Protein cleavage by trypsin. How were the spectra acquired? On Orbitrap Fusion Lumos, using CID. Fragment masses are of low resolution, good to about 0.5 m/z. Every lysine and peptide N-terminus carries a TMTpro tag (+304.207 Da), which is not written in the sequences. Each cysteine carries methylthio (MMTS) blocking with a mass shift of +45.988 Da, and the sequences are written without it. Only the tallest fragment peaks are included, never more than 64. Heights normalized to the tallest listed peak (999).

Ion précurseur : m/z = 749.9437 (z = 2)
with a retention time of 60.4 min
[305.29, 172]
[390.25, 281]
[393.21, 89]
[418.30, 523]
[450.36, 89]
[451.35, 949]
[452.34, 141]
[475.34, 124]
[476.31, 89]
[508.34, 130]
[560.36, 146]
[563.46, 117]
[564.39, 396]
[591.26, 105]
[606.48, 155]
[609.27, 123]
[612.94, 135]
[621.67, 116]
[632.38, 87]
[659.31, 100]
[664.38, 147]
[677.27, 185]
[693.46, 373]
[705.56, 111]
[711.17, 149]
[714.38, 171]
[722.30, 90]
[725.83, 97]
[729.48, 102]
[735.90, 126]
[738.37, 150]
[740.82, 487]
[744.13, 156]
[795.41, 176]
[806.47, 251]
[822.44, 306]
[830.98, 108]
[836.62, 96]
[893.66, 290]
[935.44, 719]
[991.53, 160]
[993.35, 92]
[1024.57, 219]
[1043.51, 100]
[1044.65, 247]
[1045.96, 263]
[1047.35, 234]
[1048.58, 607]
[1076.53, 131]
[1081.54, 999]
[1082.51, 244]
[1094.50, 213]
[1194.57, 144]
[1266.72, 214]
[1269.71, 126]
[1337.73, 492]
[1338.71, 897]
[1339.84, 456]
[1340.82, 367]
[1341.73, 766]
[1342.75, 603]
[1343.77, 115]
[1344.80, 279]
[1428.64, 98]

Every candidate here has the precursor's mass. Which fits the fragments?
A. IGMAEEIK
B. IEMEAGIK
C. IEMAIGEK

Option A, IGMAEEIK.

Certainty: 99%
What each peak is: {"451.35": "y1", "564.39": "y2", "693.46": "y3", "822.44": "y4", "893.66": "y5", "1024.57": "y6", "1081.54": "y7", "418.30": "b1", "475.34": "b2", "606.48": "b3", "677.27": "b4", "806.47": "b5", "935.44": "b6", "1048.58": "b7", "659.31": "b4-H2O", "390.25": "a1", "740.82": "prec-H2O++", "452.34": "y1 M+1", "1082.51": "y7 M+1"}